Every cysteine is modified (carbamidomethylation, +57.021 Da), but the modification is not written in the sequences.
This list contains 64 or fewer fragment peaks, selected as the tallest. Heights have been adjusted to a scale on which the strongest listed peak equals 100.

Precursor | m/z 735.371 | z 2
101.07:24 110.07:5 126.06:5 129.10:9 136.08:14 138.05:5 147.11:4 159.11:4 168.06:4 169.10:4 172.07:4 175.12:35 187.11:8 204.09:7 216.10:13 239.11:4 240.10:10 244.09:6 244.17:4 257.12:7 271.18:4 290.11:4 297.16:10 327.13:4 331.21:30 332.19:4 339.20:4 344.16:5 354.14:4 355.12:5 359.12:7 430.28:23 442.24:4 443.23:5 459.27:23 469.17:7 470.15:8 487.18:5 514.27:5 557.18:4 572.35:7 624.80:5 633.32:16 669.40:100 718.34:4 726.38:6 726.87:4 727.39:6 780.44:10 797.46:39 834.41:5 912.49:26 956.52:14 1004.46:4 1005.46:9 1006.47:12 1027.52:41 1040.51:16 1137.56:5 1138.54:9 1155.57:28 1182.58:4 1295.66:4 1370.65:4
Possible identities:
1) VSQQDDQPIQGVR [0.99]
Molecular formula: C60H100N20O23
Monoisotopic mass: 1468.7270 Da
Intensity explained: 66%
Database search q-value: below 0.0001
Neutral mass: 1468.727 Da
Order not shown by the fragments: V1-S2, G11-V12
Marked peaks: 101.07: immonium Q, 159.11: a2, 169.10: b2-H2O, 175.12: y1, 187.11: b2, 216.10: int SQ, 244.09: int QD, 257.12: int QQ, 297.16: b3-H2O, 331.21: y3, 339.20: int QPI, 344.16: int SQQ, 359.12: int QDD, 442.24: y4-NH3, 443.23: b4, 459.27: y4, 487.18: int QQDD, 572.35: y5, 633.32: y11-H2O 2+, 669.40: y6, 780.44: y7-NH3, 797.46: y7, 912.49: y8, 1027.52: y9, 1137.56: y10-H2O, 1138.54: y10-NH3, 1155.57: y10

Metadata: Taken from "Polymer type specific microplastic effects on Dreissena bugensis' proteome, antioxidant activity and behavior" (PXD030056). The biological source of the sample is Dreissena rostriformis bugensis. Experimental condition: material: digestive gland. The digest was prepared with trypsin. Source instrument: Q Exactive HF-X.